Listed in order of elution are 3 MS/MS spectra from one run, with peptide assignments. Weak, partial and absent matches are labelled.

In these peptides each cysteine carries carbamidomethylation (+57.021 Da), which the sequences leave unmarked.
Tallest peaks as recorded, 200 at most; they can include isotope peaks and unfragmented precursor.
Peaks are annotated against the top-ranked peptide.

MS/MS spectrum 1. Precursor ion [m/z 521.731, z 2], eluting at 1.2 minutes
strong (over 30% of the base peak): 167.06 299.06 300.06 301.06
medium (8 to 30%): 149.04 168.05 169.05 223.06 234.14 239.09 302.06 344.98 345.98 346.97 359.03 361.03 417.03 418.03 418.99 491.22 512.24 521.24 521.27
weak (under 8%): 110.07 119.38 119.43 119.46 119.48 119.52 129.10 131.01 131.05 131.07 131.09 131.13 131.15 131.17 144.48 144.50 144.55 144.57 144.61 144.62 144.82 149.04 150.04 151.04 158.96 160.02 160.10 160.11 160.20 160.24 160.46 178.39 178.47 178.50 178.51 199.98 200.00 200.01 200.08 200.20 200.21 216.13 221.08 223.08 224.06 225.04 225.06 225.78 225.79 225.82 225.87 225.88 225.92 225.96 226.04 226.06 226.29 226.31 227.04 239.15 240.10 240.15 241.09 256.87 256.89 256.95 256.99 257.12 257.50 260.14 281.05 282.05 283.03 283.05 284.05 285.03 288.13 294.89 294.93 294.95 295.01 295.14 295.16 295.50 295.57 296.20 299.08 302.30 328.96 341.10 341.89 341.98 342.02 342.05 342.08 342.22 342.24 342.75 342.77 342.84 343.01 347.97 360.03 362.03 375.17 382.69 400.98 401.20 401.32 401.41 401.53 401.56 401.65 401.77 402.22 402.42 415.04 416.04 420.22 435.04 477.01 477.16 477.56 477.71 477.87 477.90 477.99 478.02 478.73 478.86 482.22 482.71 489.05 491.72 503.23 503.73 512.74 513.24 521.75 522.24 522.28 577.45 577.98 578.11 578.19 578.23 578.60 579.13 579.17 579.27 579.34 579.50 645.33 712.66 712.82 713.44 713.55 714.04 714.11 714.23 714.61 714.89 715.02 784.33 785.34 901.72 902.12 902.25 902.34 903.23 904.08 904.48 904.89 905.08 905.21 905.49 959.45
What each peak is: nothing assigned
Candidate: no confident match

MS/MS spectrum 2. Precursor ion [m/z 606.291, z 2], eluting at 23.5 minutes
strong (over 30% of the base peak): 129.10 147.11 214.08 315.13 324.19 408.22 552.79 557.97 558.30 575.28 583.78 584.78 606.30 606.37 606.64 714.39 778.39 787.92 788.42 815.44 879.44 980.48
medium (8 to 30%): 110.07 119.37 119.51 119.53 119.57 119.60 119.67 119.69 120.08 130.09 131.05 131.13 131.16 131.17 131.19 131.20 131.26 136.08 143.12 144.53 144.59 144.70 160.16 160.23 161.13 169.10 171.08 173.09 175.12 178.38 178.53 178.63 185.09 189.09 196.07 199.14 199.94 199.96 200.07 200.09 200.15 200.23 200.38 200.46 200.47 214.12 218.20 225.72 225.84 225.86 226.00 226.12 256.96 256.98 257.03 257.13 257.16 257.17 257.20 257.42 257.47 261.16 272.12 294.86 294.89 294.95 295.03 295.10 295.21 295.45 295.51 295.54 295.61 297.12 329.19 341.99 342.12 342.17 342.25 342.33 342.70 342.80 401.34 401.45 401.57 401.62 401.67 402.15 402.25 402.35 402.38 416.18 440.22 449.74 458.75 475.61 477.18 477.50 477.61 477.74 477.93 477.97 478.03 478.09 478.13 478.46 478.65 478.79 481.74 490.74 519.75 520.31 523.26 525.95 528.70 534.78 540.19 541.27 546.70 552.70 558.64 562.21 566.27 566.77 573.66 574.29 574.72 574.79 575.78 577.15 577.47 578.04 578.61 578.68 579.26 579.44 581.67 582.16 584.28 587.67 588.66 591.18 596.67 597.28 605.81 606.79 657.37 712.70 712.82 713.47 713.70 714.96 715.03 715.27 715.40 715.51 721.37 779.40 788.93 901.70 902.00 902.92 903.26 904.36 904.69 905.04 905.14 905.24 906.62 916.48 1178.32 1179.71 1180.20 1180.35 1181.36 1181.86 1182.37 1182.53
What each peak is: nothing assigned
Candidate: unidentified

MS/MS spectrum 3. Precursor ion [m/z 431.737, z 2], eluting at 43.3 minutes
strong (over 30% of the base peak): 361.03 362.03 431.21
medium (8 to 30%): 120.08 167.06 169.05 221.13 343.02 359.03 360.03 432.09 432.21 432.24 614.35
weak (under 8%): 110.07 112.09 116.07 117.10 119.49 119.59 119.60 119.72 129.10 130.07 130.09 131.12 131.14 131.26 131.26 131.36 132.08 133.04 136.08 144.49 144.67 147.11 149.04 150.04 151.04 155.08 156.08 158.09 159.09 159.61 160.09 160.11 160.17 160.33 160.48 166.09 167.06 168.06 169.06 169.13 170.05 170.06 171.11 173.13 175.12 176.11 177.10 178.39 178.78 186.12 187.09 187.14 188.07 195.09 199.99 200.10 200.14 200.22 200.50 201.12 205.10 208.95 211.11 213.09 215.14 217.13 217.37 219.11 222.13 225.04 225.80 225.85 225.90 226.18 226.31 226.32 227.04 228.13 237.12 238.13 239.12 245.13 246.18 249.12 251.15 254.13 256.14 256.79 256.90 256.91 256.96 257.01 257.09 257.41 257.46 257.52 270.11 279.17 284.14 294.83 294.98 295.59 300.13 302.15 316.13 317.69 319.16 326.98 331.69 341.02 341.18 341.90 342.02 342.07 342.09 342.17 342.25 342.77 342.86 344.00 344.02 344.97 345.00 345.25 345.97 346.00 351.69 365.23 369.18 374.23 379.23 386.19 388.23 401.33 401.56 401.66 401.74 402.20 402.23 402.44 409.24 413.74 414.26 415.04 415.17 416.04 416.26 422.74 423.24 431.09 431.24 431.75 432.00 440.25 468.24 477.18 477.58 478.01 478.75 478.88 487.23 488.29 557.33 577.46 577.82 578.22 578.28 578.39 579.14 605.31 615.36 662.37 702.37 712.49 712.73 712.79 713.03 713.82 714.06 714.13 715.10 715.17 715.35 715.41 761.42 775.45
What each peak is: nothing assigned
Candidate: unknown

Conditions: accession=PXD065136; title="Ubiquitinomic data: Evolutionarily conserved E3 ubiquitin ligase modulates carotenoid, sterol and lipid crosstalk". Material from Phaffia rhodozyma was analysed. Sample conditions: strain: CBS 6938; genotype: wild type; material: cells; time: 12 h culture; extract: K-ε-GG ubiquitin remnant peptide enrichment. Proteolytic enzyme: trypsin. The instrument in this experiment was Q Exactive HF-X; ions were fragmented by HCD.